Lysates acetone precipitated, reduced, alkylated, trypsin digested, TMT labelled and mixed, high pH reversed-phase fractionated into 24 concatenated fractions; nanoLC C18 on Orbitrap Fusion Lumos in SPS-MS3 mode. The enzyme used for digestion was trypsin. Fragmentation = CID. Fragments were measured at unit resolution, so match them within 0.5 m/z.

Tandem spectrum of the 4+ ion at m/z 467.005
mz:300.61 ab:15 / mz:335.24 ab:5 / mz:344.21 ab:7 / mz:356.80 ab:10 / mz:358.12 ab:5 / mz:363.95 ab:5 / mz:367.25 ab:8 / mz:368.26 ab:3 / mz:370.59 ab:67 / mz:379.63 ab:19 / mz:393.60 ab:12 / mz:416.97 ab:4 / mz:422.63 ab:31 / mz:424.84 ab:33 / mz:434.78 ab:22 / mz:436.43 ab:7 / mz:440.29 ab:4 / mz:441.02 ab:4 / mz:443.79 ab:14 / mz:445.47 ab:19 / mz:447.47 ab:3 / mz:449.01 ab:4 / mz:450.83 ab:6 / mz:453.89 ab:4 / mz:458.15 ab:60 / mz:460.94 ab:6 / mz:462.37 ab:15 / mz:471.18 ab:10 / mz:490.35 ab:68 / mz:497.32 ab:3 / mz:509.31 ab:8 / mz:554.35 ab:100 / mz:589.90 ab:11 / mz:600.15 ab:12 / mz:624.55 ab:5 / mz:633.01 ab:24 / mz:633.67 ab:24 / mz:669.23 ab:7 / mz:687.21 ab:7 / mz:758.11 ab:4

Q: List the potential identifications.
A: [+229.1629]-QLESAQMDSNRK[+229.1629] [99%]

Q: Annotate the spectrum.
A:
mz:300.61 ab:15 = b3(2+) / mz:335.24 ab:5 = unknown / mz:344.21 ab:7 = unknown / mz:356.80 ab:10 = unknown / mz:358.12 ab:5 = unknown / mz:363.95 ab:5 = unknown / mz:367.25 ab:8 = unknown / mz:368.26 ab:3 = unknown / mz:370.59 ab:67 = unknown / mz:379.63 ab:19 = b5(2+) / mz:393.60 ab:12 = y8(3+) / mz:416.97 ab:4 = unknown / mz:422.63 ab:31 = y9(3+) / mz:424.84 ab:33 = y5(2+) / mz:434.78 ab:22 = b6-H2O(2+) / mz:436.43 ab:7 = unknown / mz:440.29 ab:4 = unknown / mz:441.02 ab:4 = unknown / mz:443.79 ab:14 = b6(2+) / mz:445.47 ab:19 = unknown / mz:447.47 ab:3 = unknown / mz:449.01 ab:4 = unknown / mz:450.83 ab:6 = unknown / mz:453.89 ab:4 = unknown / mz:458.15 ab:60 = unknown / mz:460.94 ab:6 = unknown / mz:462.37 ab:15 = precursor-H2O(4+) / mz:471.18 ab:10 = b2 / mz:490.35 ab:68 = y6(2+) / mz:497.32 ab:3 = unknown / mz:509.31 ab:8 = b7(2+) / mz:554.35 ab:100 = y7(2+) / mz:589.90 ab:11 = y8(2+) / mz:600.15 ab:12 = b3 / mz:624.55 ab:5 = unknown / mz:633.01 ab:24 = unknown / mz:633.67 ab:24 = y9(2+) / mz:669.23 ab:7 = b4-H2O / mz:687.21 ab:7 = b4 / mz:758.11 ab:4 = unknown

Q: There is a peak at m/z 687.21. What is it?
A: m/z 687.21 is identified as b4, representing the first 4 residues (QLES), charge 1+.

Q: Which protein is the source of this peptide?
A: Kinesin heavy chain isoform 5C (Kif5c, P28738), residues 606 to 617 (other genes whose proteins hold it: 2).